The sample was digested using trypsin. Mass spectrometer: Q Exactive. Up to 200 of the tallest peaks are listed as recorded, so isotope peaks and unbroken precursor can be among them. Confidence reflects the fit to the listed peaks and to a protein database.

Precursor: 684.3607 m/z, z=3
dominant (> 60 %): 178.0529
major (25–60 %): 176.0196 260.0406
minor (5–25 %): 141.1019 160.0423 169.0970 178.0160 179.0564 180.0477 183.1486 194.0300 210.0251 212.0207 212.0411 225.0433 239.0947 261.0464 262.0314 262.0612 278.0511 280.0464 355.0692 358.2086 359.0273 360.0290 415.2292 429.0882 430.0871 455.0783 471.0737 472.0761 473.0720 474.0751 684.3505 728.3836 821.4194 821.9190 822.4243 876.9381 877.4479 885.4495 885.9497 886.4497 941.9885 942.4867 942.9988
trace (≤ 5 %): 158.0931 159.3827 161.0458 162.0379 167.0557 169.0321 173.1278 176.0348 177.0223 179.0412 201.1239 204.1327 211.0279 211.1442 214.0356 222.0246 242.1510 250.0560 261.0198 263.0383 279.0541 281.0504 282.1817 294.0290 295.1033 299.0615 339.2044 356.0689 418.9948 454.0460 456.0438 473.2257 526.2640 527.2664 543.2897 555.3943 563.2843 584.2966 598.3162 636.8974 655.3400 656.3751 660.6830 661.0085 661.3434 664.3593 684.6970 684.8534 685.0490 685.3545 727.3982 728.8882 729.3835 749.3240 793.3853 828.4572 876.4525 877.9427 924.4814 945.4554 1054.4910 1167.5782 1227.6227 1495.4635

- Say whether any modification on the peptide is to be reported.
  No.

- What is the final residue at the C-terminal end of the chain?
  Lysine, symbol K.

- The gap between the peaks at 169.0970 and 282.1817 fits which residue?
  The observed gap, 113.0847, agrees with the residue mass of leucine or isoleucine (L/I), 113.0841.

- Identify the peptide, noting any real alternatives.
  1. APIQWEERNVTAIQGPGGK (very strong, 99%)

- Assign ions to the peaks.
  204.1327 y2 +GK, 358.2086 y4 +PG, 415.2292 y5 +G, 543.2897 y6 +Q, 656.3751 y7 +I, 727.3982 y8 +A, 828.4572 y9 +T, 728.3836 y14++, 821.4194 y15++ +W, 885.4495 y16++ +Q, 941.9885 y17++ +I, 660.6830 y18+++ +P, 169.0970 b2 +AP, 282.1817 b3 +I, 924.4814 b17++, 526.2640 y6-NH3, 655.3400 y13-NH3++, 876.4525 y16-H2O++, 876.9381 y16-NH3++, 141.1019 a2, 527.2664 y6-NH3 isotope, 728.8882 y14++ isotope, 729.3835 y14++ 2nd isotope, 821.9190 y15++ isotope, 822.4243 y15++ 2nd isotope, 885.9497 y16++ isotope, 886.4497 y16++ 2nd isotope, 942.4867 y17++ isotope